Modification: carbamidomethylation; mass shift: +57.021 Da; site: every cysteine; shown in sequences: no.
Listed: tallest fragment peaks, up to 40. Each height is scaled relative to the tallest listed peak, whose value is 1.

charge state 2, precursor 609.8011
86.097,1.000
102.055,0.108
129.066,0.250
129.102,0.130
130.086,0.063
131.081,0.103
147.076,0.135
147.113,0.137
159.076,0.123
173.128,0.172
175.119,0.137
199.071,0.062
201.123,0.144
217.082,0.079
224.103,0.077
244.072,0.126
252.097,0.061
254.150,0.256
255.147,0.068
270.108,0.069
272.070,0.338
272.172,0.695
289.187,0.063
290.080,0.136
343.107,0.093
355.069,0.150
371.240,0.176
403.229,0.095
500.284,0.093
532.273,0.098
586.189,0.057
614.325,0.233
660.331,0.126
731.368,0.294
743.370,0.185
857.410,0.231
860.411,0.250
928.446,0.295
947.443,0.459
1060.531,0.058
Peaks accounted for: 86.097 -> imm(L/I) | 947.443 -> y9 | 731.368 -> y7 | 254.150 -> b3-H2O | 860.411 -> y8 | 201.123 -> y2-NH3 | 147.113 -> y1 | 129.102 -> y1-H2O | 660.331 -> y6 | 159.076 -> b2 | 102.055 -> imm(E) | 131.081 -> a2 | 532.273 -> y5 | 403.229 -> y4 | 217.082 -> int SE | 289.187 -> y3 | 130.086 -> y1-NH3 | 199.071 -> int SE-H2O | 1060.531 -> y10
Putative peptide: ASLSEAQENAAK
Estimated probability: 99%
Molecular formula: C49H83N15O21; Theoretical neutral mass: 1217.5888 Da; Precursor error: -0.9 ppm; Bonds covered: 9 of 11; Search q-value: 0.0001; Protein match: Ankyrin repeat protein 1 (GL50803_0010219, A8BKY2); Location: 717-728; Precursor neutral mass: 1217.588 Da; Residues the ladder does not order: A1-S2
Probable second peptide in the scan: ECANENEVPR [z=2] - 175.119 -> y1 | 272.172 -> y2 | 290.080 -> b2 | 371.240 -> y3 | 500.284 -> y4 | 614.325 -> y5 | 743.370 -> y6 | 857.410 -> y7 | 928.446 -> y8

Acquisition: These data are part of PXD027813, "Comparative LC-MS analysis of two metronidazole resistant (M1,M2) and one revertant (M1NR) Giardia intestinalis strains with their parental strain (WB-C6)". Derived from Giardia lamblia ATCC 50803. The sample: material: trophozoite cells; medium: TYI-S-33; strain: WB-C6; genotype: parental, metronidazole sensitive. Enzymatic digestion was performed using trypsin. Fragmentation was carried out by HCD, with Q Exactive Plus as the instrument.